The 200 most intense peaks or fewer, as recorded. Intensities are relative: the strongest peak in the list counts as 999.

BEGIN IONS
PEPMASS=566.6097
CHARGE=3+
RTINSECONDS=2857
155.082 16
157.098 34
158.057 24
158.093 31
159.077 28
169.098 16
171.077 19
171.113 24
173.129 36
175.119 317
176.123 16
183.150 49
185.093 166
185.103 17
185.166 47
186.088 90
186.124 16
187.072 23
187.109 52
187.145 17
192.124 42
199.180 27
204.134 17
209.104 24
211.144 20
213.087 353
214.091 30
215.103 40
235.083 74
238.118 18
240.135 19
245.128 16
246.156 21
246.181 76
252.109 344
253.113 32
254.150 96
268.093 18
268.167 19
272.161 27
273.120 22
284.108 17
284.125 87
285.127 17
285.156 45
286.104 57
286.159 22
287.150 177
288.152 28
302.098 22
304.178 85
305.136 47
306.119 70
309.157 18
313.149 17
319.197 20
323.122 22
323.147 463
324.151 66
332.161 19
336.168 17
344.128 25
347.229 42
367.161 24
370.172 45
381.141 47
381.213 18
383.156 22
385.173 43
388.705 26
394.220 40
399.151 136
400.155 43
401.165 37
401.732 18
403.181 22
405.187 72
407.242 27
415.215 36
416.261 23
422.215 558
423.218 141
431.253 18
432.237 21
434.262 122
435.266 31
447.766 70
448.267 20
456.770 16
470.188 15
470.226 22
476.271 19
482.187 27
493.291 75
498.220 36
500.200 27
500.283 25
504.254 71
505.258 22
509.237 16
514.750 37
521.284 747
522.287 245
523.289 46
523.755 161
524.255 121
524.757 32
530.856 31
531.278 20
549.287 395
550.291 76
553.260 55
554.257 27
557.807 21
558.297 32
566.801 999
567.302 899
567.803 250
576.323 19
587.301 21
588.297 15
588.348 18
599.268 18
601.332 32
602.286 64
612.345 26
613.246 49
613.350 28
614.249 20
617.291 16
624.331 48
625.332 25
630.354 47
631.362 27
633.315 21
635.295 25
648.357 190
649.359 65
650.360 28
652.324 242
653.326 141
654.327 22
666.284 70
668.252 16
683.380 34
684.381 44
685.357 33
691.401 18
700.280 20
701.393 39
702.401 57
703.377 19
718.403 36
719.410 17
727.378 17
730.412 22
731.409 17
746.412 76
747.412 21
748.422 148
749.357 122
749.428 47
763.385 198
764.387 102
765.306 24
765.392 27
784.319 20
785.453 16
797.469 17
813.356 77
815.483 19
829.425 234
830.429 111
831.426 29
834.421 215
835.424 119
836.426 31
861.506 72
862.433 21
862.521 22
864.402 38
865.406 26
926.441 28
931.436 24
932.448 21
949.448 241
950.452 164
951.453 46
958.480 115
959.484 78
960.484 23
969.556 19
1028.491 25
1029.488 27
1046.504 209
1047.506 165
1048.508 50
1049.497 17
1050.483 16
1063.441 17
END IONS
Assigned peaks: y2+ +VK (246.181), y3+ +T (347.229), y4+ +S (434.262), y5+ +D (549.287), y6+ +V (648.357), y7+ +D (763.385), y8+ +A (834.421), y9+ +D (949.448), y10+ +P (1046.504), y10++ (523.755), b2+ +NH (252.109), b3+ +A (323.147), b4+ +V (422.215), b5+ +V (521.284), b6+ +M (652.324), b8+ +PD (864.402), y5-H2O+ (531.278), y9-H2O+ (931.436), y10-H2O+ (1028.491), y10-H2O++ (514.750), b2-NH3+ (235.083), b3-H2O+ (305.136), b3-NH3+ (306.119), b4-NH3+ (405.187), b5-NH3+ (504.254), b6-NH3+ (635.295), a4+ (394.220), a5+ (493.291), a6+ (624.331), internal AV (171.113), internal PD-CO (185.093), internal DA (187.072), internal DV-CO (187.109), internal HA (209.104), internal PD (213.087), internal DV (215.103), internal PDA (284.125), internal DAD (302.098), internal MPD (344.128), internal PDAD (399.151), internal DADV (401.165), internal VDST (403.181), internal HAVV (407.242), internal PDADV (498.220), internal PDADVD (613.246), internal PD isotope (214.091), b2+ isotope (253.113), internal PDA isotope (285.127), b3+ isotope (324.151), internal PDAD isotope (400.155), b4+ isotope (423.218), y4+ isotope (435.266), b5-NH3+ isotope (505.258), b5+ isotope (522.287), b5+ 2nd isotope (523.289), y10++ isotope (524.255), y10++ 2nd isotope (524.757), y5+ isotope (550.291), internal PDADVD isotope (614.249), a6+ isotope (625.332), y6+ isotope (649.359), y6+ 2nd isotope (650.360), b6+ isotope (653.326), b6+ 2nd isotope (654.327), y7+ isotope (764.387), y7+ 2nd isotope (765.392), y8+ isotope (835.424), y8+ 2nd isotope (836.426), b8+ isotope (865.406), y9+ isotope (950.452), y9+ 2nd isotope (951.453), y10-H2O+ isotope (1029.488), y10+ isotope (1047.506), y10+ 2nd isotope (1048.508)
Candidate sequences:
- NHAVVMPDADVDSTVK - 0.99
Modified residues: none
Molecular formula: C71H116N20O26S
Theoretical neutral mass: 1696.8090 Da
Error: -1.0 ppm
Share of listed intensity explained: 54%
Cleavages seen: 13 of 15
Source protein: methylmalonate-semialdehyde dehydrogenase (CoA acylating) (CHLRE_16g675650v5, A8J3L9)
Position in protein: 284-299
Species: Chlamydomonas reinhardtii
Stretches of unproven order: N1-H2, V15-K16
Probably mixed in: GTILGTTAVTAK (2+, m/z 566.83): b2+ (159.077), b3+ (272.161), y3+ (319.197), y7+ (691.401), y8+ (748.422), y9+ (861.506)

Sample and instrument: Sample organism: Chlamydomonas reinhardtii. Digestion of the proteins employed trypsin. Measurements were performed with Orbitrap Exploris 480 as the instrument.